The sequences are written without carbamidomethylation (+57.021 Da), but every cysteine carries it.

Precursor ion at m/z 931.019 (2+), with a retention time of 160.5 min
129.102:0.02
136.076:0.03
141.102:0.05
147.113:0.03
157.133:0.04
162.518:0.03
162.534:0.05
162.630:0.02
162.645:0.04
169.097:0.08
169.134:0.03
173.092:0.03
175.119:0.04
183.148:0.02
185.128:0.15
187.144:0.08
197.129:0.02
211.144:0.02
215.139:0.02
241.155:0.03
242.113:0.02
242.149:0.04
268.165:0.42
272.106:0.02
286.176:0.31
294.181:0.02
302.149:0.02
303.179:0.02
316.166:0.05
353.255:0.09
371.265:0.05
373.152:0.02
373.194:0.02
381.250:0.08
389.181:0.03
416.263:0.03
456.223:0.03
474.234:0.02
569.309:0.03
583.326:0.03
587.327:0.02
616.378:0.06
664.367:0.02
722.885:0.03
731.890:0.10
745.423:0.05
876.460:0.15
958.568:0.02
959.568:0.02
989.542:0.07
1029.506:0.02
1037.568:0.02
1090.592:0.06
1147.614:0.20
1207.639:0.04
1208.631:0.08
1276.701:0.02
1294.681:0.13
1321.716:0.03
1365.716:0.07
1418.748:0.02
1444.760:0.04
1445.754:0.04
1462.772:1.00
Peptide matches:
1. IATIPAFGTIMETVIQR	almost certain
Modified residues: none
Elemental formula: C84H141N21O24S
Monoisotopic mass: 1860.0179 Da
Cleavages seen: 14 of 16
Interpreted peaks: 175.12 (y1 +R); 303.18 (y2 +Q); 416.26 (y3 +I); 616.38 (y5 +TV); 745.42 (y6 +E); 876.46 (y7 +M); 989.54 (y8 +I); 1090.59 (y9 +T); 1147.61 (y10 +G); 1294.68 (y11 +F); 1365.72 (y12 +A); 1462.77 (y13 +P); 731.89 (y13^2); 185.13 (b2 +IA); 286.18 (b3 +T); 1444.76 (y13-H2O); 722.89 (y13-H2O^2); 268.17 (b3-H2O); 381.25 (b4-H2O); 157.13 (a2); 141.10 (internal PA-CO); 169.10 (internal PA); 173.09 (internal AT); 183.15 (internal IP-CO); 187.14 (internal TI-CO); 197.13 (internal TI-H2O); 211.14 (internal IP); 215.14 (internal TI); 242.15 (internal IQ); 316.17 (internal PAF); 474.23 (internal PAFGT); 1445.75 (y13-H2O M+1)

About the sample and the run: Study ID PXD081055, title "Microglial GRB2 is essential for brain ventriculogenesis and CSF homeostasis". Taxon: Mus musculus. Digested with trypsin. The fragmentation method was HCD, and the measurements were made on Q Exactive Plus.